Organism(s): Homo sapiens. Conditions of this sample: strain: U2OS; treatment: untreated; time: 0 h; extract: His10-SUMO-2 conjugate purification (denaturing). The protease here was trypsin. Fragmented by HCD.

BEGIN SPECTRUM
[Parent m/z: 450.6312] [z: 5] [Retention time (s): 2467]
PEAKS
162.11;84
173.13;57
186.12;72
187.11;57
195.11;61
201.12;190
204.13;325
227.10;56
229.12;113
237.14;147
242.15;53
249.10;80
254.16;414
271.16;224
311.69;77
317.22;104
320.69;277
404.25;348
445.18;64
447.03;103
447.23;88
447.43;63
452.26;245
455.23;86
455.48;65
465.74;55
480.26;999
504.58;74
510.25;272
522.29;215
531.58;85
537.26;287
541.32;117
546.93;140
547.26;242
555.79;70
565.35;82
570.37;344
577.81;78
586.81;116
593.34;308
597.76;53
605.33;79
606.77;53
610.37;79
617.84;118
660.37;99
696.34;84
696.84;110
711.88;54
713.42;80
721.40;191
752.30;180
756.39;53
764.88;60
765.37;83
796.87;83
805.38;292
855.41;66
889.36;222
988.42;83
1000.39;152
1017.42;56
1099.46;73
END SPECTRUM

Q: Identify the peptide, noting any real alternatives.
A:
* RPPEIQHFRMSDDVHSLGK (firm)

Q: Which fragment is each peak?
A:
| m/z | ion |
|---|---|
| 173.13 | SL-28 internal |
| 186.12 | y2-18 |
| 187.11 | y2-17 |
| 195.11 | PP internal |
| 201.12 | SL internal |
| 204.13 | y2 |
| 227.10 | PE internal |
| 237.14 | b2-17 |
| 242.15 | IQ internal |
| 254.16 | b2 |
| 271.16 | y5^2 |
| 311.69 | y6-18^2 |
| 317.22 | y3 |
| 320.69 | y6^2 |
| 404.25 | y4 |
| 447.03 | parent-18^5 |
| 447.23 | parent-17^5 |
| 447.43 | parent-17^5 iso1 |
| 452.26 | a4 |
| 480.26 | b4 |
| 510.25 | y13^3 |
| 537.26 | b13^3 |
| 593.34 | b5 |
| 696.34 | y12^2 |
| 696.84 | y12^2 iso1 |
| 721.40 | b6 |
| 764.88 | y13^2 |
| 796.87 | b13-17^2 |
| 805.38 | b13^2 |

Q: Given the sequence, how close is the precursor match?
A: Theory gives m/z 450.6307; the error is then +1.1 ppm.